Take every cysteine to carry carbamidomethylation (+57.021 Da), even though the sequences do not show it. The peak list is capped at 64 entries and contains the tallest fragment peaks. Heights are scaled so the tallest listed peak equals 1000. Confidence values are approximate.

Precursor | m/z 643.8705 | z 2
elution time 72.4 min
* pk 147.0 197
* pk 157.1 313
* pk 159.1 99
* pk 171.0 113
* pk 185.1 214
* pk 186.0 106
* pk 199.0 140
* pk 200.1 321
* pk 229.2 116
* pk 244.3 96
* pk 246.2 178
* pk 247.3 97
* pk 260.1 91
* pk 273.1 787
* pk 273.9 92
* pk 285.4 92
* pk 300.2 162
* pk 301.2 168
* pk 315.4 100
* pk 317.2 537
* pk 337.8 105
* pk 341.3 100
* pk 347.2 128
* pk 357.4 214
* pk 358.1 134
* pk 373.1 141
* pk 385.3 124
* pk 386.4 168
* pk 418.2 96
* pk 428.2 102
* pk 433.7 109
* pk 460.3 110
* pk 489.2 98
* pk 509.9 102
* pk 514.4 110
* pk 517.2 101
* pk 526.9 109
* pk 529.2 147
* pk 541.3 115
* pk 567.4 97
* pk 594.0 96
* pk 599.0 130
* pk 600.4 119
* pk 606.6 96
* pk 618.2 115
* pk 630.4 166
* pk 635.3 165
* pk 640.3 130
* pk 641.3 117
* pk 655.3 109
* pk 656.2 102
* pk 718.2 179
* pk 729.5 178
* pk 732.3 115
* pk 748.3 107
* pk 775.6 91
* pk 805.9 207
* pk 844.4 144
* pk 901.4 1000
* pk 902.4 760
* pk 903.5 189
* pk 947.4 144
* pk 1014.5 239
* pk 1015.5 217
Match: TGNIGDVIVATVK - 0.99
Modifications: none; Formula: C56H99N15O19; Calculated mass: 1285.7242 Da; Matched intensity: 31%; Backbone bonds with an ion: 11 of 12; Protein match: Large ribosomal subunit protein uL14 (rplN, D6GQ62); Stretches of unproven order: T1-G2
Peak annotations:
y1+ 147.0
b2+ 159.1
y2-NH3+ 229.2
y2+ 246.2
b3+ 273.1
y3+ 347.2
y4+ 418.2
y5+ 517.2
y6+ 630.4
b7-NH3+ 640.3
y7+ 729.5
y8+ 844.4
y9+ 901.4
y10+ 1014.5

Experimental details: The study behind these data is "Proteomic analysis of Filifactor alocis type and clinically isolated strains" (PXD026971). The sample was prepared from Filifactor alocis. Sample conditions: material: cells; medium: fastidious anaerobe agar; time: 3 days; extract: tryptic digest (PreOmics iST). Protein digestion was performed with trypsin. Tandem mass spectra were obtained on Orbitrap Fusion by means of HCD fragmentation. MS2 resolution: low (0.5 m/z tolerance).